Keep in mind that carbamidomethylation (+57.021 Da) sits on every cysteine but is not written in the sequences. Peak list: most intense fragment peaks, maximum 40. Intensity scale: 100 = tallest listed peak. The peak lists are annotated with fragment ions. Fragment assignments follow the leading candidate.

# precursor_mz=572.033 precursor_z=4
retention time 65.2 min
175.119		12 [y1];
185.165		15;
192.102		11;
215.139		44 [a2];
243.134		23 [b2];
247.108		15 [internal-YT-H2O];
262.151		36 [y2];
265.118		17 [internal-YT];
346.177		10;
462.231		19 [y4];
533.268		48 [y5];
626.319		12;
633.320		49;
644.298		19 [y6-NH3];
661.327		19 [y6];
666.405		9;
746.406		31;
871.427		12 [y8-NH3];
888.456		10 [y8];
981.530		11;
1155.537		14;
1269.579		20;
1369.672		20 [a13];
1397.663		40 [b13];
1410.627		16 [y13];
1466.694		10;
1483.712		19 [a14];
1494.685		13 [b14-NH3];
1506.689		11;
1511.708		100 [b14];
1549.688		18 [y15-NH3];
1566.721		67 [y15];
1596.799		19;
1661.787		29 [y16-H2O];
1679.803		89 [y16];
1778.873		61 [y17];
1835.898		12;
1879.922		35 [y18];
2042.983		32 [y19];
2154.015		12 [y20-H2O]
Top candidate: LEYTVIGVNVAAENLQAAESR + a calcium ion in place of two protons (+37.947 Da) (site open)
P(correct): 85%
Precursor neutral mass: 2284.103 Da

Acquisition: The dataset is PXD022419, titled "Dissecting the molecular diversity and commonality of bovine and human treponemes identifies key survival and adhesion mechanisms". Recorded for this sample: organism: Treponema phagedenis; material: cell pellet. Proteins were proteolysed with trypsin. The instrument was Q Exactive.